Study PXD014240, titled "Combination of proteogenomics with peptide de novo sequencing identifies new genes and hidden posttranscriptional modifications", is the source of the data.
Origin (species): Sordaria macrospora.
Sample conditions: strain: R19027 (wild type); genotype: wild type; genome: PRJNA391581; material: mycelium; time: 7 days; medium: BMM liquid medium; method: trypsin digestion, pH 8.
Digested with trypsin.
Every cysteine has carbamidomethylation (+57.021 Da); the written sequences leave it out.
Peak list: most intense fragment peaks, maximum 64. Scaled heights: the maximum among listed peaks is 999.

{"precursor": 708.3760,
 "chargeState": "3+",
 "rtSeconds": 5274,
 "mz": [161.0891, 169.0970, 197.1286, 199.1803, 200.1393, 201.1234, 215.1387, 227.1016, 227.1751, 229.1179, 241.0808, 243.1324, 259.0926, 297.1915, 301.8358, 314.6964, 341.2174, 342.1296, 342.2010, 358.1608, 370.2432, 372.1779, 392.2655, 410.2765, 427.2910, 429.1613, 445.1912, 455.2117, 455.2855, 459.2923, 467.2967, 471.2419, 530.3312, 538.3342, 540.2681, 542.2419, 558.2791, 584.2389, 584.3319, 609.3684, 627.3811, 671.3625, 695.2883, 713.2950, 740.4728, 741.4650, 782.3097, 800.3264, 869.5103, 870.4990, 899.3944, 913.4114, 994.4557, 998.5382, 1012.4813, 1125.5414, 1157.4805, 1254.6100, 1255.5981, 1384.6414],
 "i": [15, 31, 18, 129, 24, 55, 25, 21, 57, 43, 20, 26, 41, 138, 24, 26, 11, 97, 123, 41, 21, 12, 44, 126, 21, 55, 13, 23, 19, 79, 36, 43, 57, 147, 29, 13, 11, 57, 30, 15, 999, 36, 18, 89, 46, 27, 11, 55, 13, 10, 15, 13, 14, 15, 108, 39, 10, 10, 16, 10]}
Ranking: {"IIDIESPEDLEEIPAKLGAA": "almost certain"}
PTMs: none; Monoisotopic mass: 2122.1045 Da; Mass error: +0.8 ppm; Share of listed intensity explained: 86%; Backbone bonds with an ion: 13 of 19; Protein match: ADF-H domain-containing protein (SMACR_09273, A0A8S8ZI40); Residues: 123-142; Organism: Sordaria macrospora; Neutral mass: 2122.106 Da
What each peak is: 161.0891 -> y2, 169.0970 -> int PA, 199.1803 -> a2, 200.1393 -> int AK, 201.1234 -> int ID-CO, 215.1387 -> int IE-CO, 227.1016 -> int PE, 227.1751 -> b2, 229.1179 -> int ID, 241.0808 -> int EE-H2O, 243.1324 -> int IE, 259.0926 -> int EE, 297.1915 -> int PAK, 342.1296 -> int PED, 342.2010 -> b3, 358.1608 -> int DIE, 370.2432 -> int AKLG, 372.1779 -> int LEE, 410.2765 -> int IPAK, 427.2910 -> a4, 429.1613 -> int SPED, 445.1912 -> int DIES, 455.2117 -> int PEDL, 455.2855 -> b4, 459.2923 -> y5, 467.2967 -> int PAKLG, 471.2419 -> int IDIE, 530.3312 -> y6, 538.3342 -> int PAKLGA, 584.3319 -> b5, 627.3811 -> y7, 671.3625 -> b6, 713.2950 -> int PEDLEE, 740.4728 -> y8, 869.5103 -> y9, 994.4557 -> b9-H2O, 998.5382 -> y10, 1012.4813 -> b9, 1254.6100 -> b11